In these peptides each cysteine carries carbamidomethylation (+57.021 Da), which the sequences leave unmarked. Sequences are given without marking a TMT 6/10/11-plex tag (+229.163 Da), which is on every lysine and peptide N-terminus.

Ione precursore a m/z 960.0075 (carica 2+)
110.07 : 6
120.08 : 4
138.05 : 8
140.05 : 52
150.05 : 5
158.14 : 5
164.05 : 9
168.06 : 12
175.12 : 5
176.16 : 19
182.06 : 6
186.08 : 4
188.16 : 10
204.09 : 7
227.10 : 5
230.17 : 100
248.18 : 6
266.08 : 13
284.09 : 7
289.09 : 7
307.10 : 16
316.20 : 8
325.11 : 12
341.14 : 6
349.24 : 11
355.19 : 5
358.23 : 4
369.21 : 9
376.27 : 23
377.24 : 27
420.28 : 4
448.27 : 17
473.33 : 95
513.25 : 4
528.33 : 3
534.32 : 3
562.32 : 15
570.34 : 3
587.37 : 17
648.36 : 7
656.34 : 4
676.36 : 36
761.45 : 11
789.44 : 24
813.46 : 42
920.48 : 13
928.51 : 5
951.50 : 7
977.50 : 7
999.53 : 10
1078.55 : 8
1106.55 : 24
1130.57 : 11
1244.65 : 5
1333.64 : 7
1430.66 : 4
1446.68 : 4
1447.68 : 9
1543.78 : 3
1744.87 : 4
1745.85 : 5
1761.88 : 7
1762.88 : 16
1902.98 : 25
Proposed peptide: FANNIMGEPENPK (confidence 99%)
Elemental formula: C79[13C]8H137N19[15N]2O25S
Mass error: -1.0 ppm
Bonds covered: 11 of 12
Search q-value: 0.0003
Species: Nematostella vectensis
Order not shown by the fragments: P9-E10
Peaks accounted for:
230.17 intact tag
473.33 y2
813.46 y5
676.36 b4
377.24 b1
789.44 b5
1106.55 b8
376.27 y1
587.37 y3
448.27 b2
562.32 b3
920.48 b6
349.24 a1
761.45 a5
1130.57 y8
999.53 y7
1078.55 a8
648.36 a4
977.50 b7
341.14 PEN internal
227.10 EP internal
420.28 a2
1446.68 b11
120.08 imm. F
534.32 a3
570.34 y3-NH3

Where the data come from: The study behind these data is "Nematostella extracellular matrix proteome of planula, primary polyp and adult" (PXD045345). Species of origin: Nematostella vectensis. The sample: material: decellularized mesoglea (extracellular matrix). Digestion was done with trypsin. Run on Q Exactive.